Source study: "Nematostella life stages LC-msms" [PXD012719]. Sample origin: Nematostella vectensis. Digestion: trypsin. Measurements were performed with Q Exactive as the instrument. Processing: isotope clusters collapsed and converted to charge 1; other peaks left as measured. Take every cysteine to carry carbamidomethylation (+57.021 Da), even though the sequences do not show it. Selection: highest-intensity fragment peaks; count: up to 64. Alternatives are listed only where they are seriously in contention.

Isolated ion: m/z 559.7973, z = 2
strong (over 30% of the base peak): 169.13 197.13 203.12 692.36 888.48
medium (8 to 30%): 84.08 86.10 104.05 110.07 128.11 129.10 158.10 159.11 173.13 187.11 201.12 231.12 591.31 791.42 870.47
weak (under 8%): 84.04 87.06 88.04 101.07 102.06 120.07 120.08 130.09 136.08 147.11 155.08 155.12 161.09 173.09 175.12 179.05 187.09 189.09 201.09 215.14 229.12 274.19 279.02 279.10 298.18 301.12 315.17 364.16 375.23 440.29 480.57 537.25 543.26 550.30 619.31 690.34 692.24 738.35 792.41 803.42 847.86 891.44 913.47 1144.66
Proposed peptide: MVPVTSETVR - 99%
Modified residues: none | Chemical formula: C47H83N13O16S | Error: -0.1 ppm | Backbone bonds with an ion: 7 of 9 | Protein: FERM adjacent domain-containing protein (NEMVEDRAFT_v1g171267, A7SJJ2) | Residues: 560-569 | Protein's organism: Nematostella vectensis | Observed mass: 1117.580 Da
Matched peaks: immonium E-H2O = 84.04, immonium E = 102.06, immonium M = 104.05, internal-TS-CO = 161.09, internal-VP-CO = 169.13, internal-VT-CO = 173.13, y1 = 175.12, internal-TS = 189.09, internal-VP = 197.13, internal-VT = 201.12, a2 = 203.12, b2 = 231.12, y2 = 274.19, internal-PVT = 298.18, y3 = 375.23, y5 = 591.31, y6 = 692.36, y7 = 791.42, y8-H2O = 870.47, y8 = 888.48